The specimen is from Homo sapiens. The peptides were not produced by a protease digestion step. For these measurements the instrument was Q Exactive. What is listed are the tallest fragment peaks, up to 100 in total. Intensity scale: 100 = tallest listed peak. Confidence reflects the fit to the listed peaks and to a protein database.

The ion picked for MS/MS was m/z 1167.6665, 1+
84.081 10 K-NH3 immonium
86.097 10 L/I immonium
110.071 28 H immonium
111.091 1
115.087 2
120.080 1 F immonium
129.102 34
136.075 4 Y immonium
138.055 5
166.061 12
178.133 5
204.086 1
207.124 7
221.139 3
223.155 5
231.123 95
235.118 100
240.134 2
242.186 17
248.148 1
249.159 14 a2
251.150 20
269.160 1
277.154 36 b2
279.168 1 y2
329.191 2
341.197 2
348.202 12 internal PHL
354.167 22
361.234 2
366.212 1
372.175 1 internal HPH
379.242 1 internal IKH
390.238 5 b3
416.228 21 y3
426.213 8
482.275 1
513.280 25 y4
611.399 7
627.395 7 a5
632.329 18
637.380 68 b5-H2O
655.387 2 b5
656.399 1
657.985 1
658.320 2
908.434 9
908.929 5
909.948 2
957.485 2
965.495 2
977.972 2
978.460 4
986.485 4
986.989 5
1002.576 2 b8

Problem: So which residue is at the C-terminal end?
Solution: Phenylalanine [F].

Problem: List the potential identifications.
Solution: IYIKHPHLF
P(correct): 0.99

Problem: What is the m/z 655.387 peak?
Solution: The peak at m/z 655.387 is b5: the first 5 residues (IYIKH), charge 1+.